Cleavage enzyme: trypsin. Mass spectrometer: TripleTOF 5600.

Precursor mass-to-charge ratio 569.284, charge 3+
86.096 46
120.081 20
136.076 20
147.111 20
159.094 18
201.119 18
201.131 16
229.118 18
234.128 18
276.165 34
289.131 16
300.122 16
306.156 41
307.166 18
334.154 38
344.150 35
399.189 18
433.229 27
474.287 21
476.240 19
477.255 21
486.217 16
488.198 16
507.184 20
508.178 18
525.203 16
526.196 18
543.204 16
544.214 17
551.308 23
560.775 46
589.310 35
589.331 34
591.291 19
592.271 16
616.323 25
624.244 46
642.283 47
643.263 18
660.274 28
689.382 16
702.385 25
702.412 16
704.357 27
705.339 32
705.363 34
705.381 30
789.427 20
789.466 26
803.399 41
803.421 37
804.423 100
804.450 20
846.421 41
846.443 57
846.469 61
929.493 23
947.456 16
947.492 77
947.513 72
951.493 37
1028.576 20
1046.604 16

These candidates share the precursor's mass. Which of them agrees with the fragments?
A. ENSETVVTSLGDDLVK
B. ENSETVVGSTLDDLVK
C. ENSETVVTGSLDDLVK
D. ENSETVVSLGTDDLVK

Chosen: C (ENSETVVTGSLDDLVK).

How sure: secure
Fragment ions:
y1: 147.111
y4: 474.287
y5: 589.310
y6: 702.412
y7: 789.427
y8: 846.469
y9: 947.513
b6: 660.274
y9-H2O: 929.493
y10-H2O: 1028.576
b5-H2O: 543.204
b6-H2O: 642.283
b6-NH3: 643.263
imm. L/I: 86.096